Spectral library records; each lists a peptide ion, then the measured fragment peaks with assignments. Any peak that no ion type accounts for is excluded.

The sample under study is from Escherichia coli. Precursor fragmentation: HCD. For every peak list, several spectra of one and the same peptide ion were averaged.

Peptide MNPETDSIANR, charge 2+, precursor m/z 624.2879
102.055 : 8 "imm(E)"; 104.053 : 88 "imm(M)"
158.092 : 8 "y1-NH3"; 175.119 : 42 "y1"
199.107 : 66 "int. PE-CO"; 212.103 : 7 "int. NP"
218.096 : 8 "a2"; 227.102 : 73 "int. PE"
229.064 : 29 "b2-NH3"; 246.090 : 46 "b2"
289.161 : 11 "y2"; 328.150 : 19 "int. PET"
360.198 : 23 "y3"; 443.177 : 10 "int. PETD"
473.284 : 15 "y4"; 492.741 : 32 "y9-H2O²⁺"
501.746 : 73 "y9²⁺"; 560.315 : 84 "y5"
675.342 : 46 "y6"; 776.390 : 100 "y7"
905.432 : 35 "y8"; 1002.485 : 85 "y9"
Confidence: confident